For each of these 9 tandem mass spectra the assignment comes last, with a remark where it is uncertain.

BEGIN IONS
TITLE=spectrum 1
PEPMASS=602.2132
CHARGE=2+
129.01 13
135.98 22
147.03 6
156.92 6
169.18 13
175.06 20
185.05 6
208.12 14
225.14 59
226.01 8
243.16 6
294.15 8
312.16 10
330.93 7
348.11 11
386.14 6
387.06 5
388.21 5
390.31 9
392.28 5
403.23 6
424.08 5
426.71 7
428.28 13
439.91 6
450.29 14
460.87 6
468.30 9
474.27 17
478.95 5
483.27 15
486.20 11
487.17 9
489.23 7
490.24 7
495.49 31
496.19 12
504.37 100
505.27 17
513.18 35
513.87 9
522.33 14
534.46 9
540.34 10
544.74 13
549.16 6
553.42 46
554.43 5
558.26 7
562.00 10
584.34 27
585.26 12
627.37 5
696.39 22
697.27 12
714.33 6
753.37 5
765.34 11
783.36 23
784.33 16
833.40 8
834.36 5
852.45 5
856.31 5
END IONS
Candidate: SHS(ph)PS(ph)GSQTR, low / SHS(ph)PSGS(ph)QTR, very low / SHS(ph)PSGSQT(ph)R, very low
Species: Mus musculus | Neutral mass: 1202.412 Da
Identified fragments under the best match: 175.06 y(1) | 225.14 b(2) | 294.15 b(3)-H3PO4 | 386.14 y(3)-H2O | 392.28 b(3) | 474.27 y(4)-NH3 | 489.23 b(4) | 553.42 precursor-H3PO4^2 | 558.26 b(5)-H3PO4 | 714.33 y(7)-H3PO4

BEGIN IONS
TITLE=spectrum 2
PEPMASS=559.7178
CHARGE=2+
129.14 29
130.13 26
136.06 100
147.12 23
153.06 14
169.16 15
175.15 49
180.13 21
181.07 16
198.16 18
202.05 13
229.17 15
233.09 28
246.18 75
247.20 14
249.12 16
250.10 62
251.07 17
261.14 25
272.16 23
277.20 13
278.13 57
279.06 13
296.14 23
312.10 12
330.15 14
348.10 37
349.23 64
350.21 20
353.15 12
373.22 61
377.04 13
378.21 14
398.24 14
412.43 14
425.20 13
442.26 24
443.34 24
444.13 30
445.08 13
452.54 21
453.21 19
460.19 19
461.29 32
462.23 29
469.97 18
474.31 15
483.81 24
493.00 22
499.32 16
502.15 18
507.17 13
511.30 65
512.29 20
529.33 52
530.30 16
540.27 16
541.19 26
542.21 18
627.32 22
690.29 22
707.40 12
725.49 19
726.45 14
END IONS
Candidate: QS(ph)PVSS(ph)PTR, medium / QS(ph)PVS(ph)SPTR, very low
Species: Mus musculus | Neutral mass: 1117.421 Da
Identified fragments under the best match: 175.15 y(1) | 198.16 b(2)-H3PO4 | 278.13 b(2)-H2O | 296.14 b(2) | 373.22 y(3) | 412.43 y(7)^2 | 442.26 y(4)-H3PO4 | 529.33 y(5)-H3PO4 | 530.30 y(5)-H3PO4 isotope | 540.27 y(4) | 627.32 y(5) | 725.49 y(7)-H3PO4

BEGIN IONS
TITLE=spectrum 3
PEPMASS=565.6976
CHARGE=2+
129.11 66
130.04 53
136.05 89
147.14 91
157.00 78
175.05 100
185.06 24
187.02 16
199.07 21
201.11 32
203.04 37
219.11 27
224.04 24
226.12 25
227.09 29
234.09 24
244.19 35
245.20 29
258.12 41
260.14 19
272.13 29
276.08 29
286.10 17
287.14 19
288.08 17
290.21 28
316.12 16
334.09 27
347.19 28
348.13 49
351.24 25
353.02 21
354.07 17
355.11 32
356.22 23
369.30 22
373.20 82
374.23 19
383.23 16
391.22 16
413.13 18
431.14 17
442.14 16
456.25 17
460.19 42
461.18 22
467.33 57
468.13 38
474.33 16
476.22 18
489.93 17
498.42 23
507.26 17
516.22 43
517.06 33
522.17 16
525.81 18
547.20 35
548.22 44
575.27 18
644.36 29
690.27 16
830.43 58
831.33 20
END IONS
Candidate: SDGES(ph)DSPEK, fairly high
Monoisotopic mass: 1129.3812 Da | Share of listed intensity explained: 34% | Species: Mus musculus | Neutral mass: 1129.381 Da | Order not shown by the fragments: E4-S5
Identified fragments: 129.11 y(1)-H2O | 147.14 y(1) | 175.05 a(2) | 185.06 b(2)-H2O | 203.04 b(2) | 260.14 b(3) | 276.08 y(2) | 373.20 y(3) | 374.23 y(3) isotope | 460.19 y(4) | 516.22 precursor-H3PO4^2 | 522.17 y(9)^2 | 575.27 y(5) | 644.36 y(6)-H3PO4 | 830.43 y(8)-H3PO4 | 831.33 y(8)-H3PO4 isotope

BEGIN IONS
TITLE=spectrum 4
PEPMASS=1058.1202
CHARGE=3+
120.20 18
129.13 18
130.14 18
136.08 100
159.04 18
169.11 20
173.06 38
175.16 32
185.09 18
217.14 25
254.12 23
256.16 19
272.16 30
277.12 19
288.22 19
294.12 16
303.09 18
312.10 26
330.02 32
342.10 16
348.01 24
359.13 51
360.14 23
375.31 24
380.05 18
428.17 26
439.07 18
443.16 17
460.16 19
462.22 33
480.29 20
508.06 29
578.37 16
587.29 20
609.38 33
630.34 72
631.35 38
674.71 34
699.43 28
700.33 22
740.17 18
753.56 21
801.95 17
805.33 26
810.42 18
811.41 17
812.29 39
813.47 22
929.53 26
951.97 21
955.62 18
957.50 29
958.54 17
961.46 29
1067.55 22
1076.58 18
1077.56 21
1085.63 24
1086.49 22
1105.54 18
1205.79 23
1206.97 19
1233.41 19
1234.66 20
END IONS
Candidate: no confident match
Neutral mass: 3171.339 Da

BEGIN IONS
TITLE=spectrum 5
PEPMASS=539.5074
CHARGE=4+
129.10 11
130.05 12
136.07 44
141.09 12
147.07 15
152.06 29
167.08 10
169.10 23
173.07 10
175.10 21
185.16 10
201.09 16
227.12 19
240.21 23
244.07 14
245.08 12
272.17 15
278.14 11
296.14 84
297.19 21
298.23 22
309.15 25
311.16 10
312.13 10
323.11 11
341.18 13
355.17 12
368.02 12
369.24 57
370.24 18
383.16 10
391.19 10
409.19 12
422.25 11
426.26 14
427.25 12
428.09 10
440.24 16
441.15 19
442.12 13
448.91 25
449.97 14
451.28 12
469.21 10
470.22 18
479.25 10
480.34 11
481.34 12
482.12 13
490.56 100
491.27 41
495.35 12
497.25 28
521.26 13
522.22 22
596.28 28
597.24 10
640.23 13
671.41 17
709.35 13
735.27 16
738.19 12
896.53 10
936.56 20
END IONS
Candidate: unassigned
Neutral mass: 2154.000 Da

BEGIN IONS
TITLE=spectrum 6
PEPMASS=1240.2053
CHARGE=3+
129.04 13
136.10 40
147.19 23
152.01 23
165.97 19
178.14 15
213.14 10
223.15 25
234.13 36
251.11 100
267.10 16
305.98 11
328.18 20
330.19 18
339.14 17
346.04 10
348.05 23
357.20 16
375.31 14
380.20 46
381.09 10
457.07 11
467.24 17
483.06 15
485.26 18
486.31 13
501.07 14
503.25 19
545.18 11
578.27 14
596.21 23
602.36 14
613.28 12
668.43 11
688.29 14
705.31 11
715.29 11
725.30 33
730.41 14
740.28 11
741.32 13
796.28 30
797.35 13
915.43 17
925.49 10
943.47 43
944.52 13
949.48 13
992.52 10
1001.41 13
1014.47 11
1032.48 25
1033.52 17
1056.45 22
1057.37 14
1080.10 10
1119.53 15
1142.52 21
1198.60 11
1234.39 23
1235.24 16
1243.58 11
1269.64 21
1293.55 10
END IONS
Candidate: LHESEEAFIPDDSSQYRT(ph)PS(ph)PGEQQQVQEVK, very low / LHESEEAFIPDDS(ph)SQYRTPS(ph)PGEQQQVQEVK, very low / LHESEEAFIPDDSS(ph)QYRTPS(ph)PGEQQQVQEVK, very low / LHESEEAFIPDDS(ph)SQYRT(ph)PSPGEQQQVQEVK, very low
Neutral mass: 3717.594 Da
Identified fragments under the best match: 136.10 Imm-Y | 147.19 y(1) | 223.15 a(2) | 234.13 b(4)^2 | 251.11 b(2) | 357.20 y(3)-H2O | 375.31 y(3) | 380.20 b(3) | 381.09 b(3) isotope | 467.24 b(4) | 485.26 y(4)-H2O | 503.25 y(4) | 578.27 b(5)-H2O | 596.21 b(5) | 602.36 y(5) | 725.30 b(6) | 730.41 y(6) | 796.28 b(7) | 797.35 b(7) isotope | 915.43 a(8) | 943.47 b(8) | 944.52 b(8) isotope | 1032.48 y(17)-H3PO4^2 | 1056.45 b(9) | 1057.37 b(9) isotope | 1119.53 y(19)-H3PO4^2 | 1269.64 y(11) | 1293.55 b(22)-H2O^2

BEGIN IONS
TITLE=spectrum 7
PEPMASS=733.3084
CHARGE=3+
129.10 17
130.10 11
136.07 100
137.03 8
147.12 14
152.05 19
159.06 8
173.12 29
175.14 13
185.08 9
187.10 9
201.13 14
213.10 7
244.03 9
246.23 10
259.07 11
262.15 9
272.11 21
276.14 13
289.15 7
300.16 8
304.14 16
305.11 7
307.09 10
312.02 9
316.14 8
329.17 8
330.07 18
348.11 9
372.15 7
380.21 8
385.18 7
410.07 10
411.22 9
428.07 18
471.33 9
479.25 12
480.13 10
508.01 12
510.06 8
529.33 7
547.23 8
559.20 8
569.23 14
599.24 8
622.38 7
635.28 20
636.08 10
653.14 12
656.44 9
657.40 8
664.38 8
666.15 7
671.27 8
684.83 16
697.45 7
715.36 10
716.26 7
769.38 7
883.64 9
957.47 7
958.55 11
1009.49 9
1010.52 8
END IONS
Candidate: no confident match
Neutral mass: 2196.903 Da

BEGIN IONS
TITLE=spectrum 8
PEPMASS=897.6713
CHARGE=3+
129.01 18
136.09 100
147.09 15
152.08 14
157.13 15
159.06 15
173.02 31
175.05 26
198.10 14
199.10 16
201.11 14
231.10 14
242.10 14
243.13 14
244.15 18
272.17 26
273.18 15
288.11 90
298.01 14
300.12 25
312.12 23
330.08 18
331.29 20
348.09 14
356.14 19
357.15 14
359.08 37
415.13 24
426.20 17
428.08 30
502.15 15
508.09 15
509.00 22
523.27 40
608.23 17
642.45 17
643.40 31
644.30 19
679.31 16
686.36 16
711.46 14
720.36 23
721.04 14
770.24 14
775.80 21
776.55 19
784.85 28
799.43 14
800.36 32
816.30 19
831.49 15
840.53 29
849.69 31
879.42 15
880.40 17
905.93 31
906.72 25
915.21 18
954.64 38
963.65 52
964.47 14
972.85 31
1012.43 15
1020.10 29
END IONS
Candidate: DGDALDLEES(ph)SS(ph)S(ph)EHAERPPGPR, very low / DGDALDLEES(ph)S(ph)SS(ph)EHAERPPGPR, very low / DGDALDLEES(ph)S(ph)S(ph)SEHAERPPGPR, very low / DGDALDLEESS(ph)S(ph)S(ph)EHAERPPGPR, very low
Species: Mus musculus | Neutral mass: 2689.992 Da
Identified fragments under the best match: 157.13 y(1)-H2O | 173.02 b(2) | 175.05 y(1) | 272.17 y(2) | 288.11 b(3) | 312.12 y(3)-NH3 | 359.08 b(4) | 426.20 y(4) | 523.27 y(5) | 679.31 y(6) | 879.42 y(8)

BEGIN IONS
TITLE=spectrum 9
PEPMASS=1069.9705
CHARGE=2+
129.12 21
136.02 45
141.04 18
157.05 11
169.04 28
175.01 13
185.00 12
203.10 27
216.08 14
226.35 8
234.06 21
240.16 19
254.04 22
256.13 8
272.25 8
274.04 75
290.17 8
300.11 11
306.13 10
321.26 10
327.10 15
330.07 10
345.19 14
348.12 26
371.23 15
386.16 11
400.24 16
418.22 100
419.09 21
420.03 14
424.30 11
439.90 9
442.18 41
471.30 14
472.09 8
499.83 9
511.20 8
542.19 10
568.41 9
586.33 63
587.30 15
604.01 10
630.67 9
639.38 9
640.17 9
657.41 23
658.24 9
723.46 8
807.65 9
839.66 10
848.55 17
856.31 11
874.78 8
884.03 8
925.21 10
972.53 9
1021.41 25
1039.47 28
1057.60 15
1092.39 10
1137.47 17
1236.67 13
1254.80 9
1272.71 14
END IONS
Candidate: none found
Neutral mass: 2137.926 Da

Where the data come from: Material from Mus musculus was analysed. Spectrometer: Orbitrap Fusion Lumos. Fragment masses are of low resolution, good to about 0.5 m/z.